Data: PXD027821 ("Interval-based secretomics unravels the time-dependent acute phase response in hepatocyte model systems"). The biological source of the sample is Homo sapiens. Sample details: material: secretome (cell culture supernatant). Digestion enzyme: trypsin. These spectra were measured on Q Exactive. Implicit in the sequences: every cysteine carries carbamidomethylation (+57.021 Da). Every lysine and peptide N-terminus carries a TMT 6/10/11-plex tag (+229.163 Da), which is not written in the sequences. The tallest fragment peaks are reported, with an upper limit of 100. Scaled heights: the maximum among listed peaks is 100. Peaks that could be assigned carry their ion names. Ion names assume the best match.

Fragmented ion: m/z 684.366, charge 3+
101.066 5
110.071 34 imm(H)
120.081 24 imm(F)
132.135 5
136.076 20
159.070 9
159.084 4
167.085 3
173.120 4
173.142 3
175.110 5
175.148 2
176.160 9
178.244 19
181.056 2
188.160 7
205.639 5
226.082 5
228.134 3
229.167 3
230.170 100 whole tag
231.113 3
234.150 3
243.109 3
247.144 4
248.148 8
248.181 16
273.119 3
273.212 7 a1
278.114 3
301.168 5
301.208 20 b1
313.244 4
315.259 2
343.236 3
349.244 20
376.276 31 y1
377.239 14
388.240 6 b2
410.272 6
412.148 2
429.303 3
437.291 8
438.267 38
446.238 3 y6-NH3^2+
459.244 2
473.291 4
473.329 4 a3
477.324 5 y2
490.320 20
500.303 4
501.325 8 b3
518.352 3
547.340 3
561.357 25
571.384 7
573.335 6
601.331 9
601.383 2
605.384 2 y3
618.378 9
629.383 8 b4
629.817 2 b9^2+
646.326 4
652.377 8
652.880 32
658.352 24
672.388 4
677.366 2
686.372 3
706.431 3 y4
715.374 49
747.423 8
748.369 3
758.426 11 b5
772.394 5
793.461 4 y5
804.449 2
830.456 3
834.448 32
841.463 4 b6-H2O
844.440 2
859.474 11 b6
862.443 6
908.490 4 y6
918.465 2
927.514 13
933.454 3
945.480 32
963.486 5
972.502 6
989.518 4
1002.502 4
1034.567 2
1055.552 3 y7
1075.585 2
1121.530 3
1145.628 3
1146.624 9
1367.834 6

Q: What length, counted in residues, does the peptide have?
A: Its length is 14 residues.

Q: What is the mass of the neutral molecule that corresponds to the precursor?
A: 2050.076 Da, obtained as 3 × (m/z − 1.00728).

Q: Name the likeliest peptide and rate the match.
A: ASLQETHFDSTQTK
Conf.: 99%

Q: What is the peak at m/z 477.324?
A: mz=477.324; ion=y2; description=the last 2 residues (TK), charge 1+